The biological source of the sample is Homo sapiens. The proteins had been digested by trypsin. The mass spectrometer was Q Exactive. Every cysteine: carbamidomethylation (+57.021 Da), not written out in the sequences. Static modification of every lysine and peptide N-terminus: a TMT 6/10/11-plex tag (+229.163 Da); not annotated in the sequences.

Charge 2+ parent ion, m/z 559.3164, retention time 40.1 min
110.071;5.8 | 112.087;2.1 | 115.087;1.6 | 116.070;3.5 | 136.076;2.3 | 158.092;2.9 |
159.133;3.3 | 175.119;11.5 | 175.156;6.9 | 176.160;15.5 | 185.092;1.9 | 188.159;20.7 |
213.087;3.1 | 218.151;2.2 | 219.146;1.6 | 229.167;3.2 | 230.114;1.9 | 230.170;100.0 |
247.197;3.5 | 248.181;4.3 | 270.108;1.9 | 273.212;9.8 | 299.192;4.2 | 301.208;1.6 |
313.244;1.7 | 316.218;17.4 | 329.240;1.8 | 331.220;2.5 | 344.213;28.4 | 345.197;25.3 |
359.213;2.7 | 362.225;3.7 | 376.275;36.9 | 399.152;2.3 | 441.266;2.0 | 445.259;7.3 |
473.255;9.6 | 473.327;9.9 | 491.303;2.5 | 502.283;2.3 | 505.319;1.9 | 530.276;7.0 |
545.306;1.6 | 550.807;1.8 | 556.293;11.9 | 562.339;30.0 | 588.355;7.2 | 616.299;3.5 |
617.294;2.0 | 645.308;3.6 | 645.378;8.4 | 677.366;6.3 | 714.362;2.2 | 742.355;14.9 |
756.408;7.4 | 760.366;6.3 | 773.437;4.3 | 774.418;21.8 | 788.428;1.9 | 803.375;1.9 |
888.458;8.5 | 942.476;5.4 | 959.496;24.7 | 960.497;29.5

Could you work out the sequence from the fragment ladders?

Precursor neutral mass is 1116.618 Da (m/z 559.3164, charge state 2+).

y series read C-terminus first; origin at water plus a proton (19.018):
y1 376.275: +357.257 = K(+229.16)
y2 473.327: +97.052 = P
y3 588.355: +115.028 = tentatively D
y4 645.378: +57.023 = G
From the last y ion up to MH+: 472.25 = perhaps D + Q, or E + N, or G + W, after taking off the terminal +229.16 (order unknown)

b ions read from the N-terminal end; the starting point is a proton (1.007):
b1 359.213: +358.206 = E with the terminal +229.16
b ion 473.255: +114.042 = tentatively N, or G + G
b ion 530.276: +57.021 = G
b ion 645.308: +115.032 = tentatively D
b ion 742.355: +97.047 = P
Mass difference, last b ion to MH+ minus H2O: 357.26 = K(+229.16)

Reading, N- to C-terminus: E<gap 114.042>G<gap 115.032>PK (unresolved stretches are given as masses).

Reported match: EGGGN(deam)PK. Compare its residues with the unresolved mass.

GG weighs 114.043, for the gap of 114.042.
N(deam) weighs 115.027, for the gap of 115.032.
Whole peptide: calculated 1116.618 Da, measured 1116.618.

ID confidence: confident, 98%
Fragment matches:
| m/z | ion |
|---|---|
| 376.275 | y1 |
| 473.327 | y2 |
| 588.355 | y3 |
| 645.378 | y4 |
| 359.213 | b1 |
| 473.255 | b3 |
| 530.276 | b4 |
| 645.308 | b5 |
| 742.355 | b6 |
| 331.220 | a1 |
| 445.259 | a3 |
| 502.283 | a4 |
| 714.362 | a6 |
| 550.807 | precursor-NH3++ |
| 230.170 | intact tag |